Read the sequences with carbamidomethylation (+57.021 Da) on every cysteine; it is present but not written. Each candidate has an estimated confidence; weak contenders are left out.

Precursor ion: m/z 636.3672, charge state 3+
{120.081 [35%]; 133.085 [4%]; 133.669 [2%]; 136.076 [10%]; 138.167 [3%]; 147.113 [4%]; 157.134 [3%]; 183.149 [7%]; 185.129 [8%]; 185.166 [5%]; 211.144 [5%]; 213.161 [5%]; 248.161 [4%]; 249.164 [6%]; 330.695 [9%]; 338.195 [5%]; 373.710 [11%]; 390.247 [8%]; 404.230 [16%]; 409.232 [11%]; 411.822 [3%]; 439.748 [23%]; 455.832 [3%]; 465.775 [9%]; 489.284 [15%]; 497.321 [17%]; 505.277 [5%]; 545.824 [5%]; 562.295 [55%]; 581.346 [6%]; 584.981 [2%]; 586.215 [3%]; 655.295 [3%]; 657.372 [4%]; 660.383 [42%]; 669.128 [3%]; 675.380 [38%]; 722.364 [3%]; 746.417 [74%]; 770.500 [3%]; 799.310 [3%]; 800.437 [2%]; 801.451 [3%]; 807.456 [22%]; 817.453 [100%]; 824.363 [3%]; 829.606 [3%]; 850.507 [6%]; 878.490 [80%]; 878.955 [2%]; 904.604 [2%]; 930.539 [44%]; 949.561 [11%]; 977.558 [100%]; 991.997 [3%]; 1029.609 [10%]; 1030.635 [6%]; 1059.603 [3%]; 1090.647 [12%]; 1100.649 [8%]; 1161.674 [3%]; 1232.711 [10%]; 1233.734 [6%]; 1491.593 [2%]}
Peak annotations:
m/z 817.453: y8
m/z 977.558: b8
m/z 878.490: b7
m/z 746.417: y7
m/z 562.295: y5
m/z 930.539: y9
m/z 660.383: b5
m/z 675.380: y6
m/z 120.081: b2-NH3++
m/z 439.748: b7++
m/z 807.456: b6
m/z 497.321: b4
m/z 404.230: b6++
m/z 489.284: b8++
m/z 1090.647: b9
m/z 373.710: y7++
m/z 409.232: y8++
m/z 949.561: a8
m/z 136.076: immonium Y
m/z 1029.609: y10
m/z 1232.711: b11
m/z 330.695: b5++
m/z 465.775: y9++
m/z 1100.649: y11
m/z 185.129: IA internal
m/z 390.247: y3
m/z 581.346: b10++
m/z 249.164: b4++
m/z 545.824: b9++
m/z 213.161: VI internal
m/z 338.195: y6++
m/z 185.166: VI-CO internal
m/z 505.277: y4
m/z 147.113: y1
m/z 657.372: y6-H2O
m/z 1161.674: b10
m/z 157.134: IA-CO internal
m/z 800.437: y8-NH3
Assignment: RVIQYFAVIAAIGDRSK
Reliability: very strong
Competing matches: none found
Modified residues: none | Calculated mass: 1906.0789 Da | Error: +0.5 ppm | Backbone bonds with an ion: 12 of 16 | Taxon: Homo sapiens | Order not shown by the fragments: R1-Q4, R15-S16

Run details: Derived from Homo sapiens. The digesting enzyme was trypsin. Peptide fragmentation: HCD.